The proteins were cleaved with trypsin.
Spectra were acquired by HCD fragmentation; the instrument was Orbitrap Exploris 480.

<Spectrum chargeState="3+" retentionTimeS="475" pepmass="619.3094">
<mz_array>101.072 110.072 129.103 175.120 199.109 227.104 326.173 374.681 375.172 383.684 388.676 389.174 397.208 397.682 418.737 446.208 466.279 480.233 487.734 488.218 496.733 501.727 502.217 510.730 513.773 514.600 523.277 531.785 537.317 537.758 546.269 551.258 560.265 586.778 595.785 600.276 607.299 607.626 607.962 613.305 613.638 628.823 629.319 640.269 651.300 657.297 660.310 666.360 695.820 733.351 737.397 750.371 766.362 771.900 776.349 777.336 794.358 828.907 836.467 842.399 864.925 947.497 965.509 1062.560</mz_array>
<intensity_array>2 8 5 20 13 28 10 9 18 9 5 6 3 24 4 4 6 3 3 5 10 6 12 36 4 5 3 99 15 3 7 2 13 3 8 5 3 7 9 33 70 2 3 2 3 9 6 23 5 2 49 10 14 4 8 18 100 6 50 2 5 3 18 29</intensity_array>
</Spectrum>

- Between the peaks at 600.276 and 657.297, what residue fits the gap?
  The gap comes to 57.021. The residue that fits is glycine (G), residue mass 57.021.

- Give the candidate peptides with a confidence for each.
  QADREGHPEVAEAYKR (confident)

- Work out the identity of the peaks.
  101.072 [a1] | 110.072 [immonium H] | 175.120 [y1] | 199.109 [int(PE-CO)] | 227.104 [int(PE)] | 326.173 [int(PEV)] | 388.676 [b7-H2O^2] | 397.208 [int(PEVA)] | 397.682 [b7^2] | 418.737 [y7^2] | 446.208 [b8^2] | 466.279 [y3] | 480.233 [int(REGH)] | 501.727 [b9-H2O^2] | 502.217 [b9-NH3^2] | 510.730 [b9^2] | 514.600 [y13^3] | 531.785 [y9^2] | 537.317 [y4] | 551.258 [b10-H2O^2] | 560.265 [b10^2] | 586.778 [b11-H2O^2] | 595.785 [b11^2] | 600.276 [b5] | 613.305 [precursor-H2O^3] | 613.638 [precursor-NH3^3] | 628.823 [y11^2] | 629.319 [y11^2 13C] | 640.269 [b6-NH3] | 651.300 [b12-H2O^2] | 657.297 [b6] | 660.310 [b12^2] | 666.360 [y5] | 695.820 [b13^2] | 737.397 [y6] | 766.362 [a7] | 776.349 [b7-H2O] | 777.336 [b7-NH3] | 794.358 [b7] | 828.907 [y14^2] | 836.467 [y7] | 947.497 [y8-H2O] | 965.509 [y8] | 1062.560 [y9]